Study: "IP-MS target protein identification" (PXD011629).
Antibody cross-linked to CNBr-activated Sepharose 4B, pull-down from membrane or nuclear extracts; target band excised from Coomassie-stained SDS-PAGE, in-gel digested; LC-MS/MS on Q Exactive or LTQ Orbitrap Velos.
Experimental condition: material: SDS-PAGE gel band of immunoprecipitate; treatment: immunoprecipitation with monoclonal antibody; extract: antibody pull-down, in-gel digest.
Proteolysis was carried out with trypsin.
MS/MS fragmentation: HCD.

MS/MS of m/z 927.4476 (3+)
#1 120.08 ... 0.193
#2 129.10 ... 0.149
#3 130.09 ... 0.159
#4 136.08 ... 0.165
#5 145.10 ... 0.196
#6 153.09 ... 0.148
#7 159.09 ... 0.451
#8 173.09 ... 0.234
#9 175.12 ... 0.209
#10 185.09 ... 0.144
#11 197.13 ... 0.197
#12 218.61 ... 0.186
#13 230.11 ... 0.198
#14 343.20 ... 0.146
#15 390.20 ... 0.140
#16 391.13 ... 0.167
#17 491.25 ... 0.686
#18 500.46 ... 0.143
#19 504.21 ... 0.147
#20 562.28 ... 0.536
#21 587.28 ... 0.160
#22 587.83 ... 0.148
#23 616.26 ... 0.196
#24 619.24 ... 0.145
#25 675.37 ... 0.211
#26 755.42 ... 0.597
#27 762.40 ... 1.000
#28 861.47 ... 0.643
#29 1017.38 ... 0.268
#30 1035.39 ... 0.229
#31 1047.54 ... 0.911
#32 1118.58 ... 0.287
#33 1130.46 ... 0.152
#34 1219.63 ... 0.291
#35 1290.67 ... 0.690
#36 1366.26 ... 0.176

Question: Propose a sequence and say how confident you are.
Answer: M[Oxidation]QDLDEDATLTQLATAWVSLATGGEK (near certain)

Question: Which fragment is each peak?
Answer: y1-H2O = 129.10, y1-NH3 = 130.09, int. AT-CO = 145.10, imm W = 159.09, int. AT = 173.09, int. TQ = 230.11, int. LTQ = 343.20, y4 = 390.20, b3 = 391.13, y5 = 491.25, b4 = 504.21, y6 = 562.28, b5 = 619.24, y7 = 675.37, y8 = 762.40, y9 = 861.47, b9-H2O = 1017.38, b9 = 1035.39, y10 = 1047.54, y11 = 1118.58, b10-H2O = 1130.46, y12 = 1219.63, y13 = 1290.67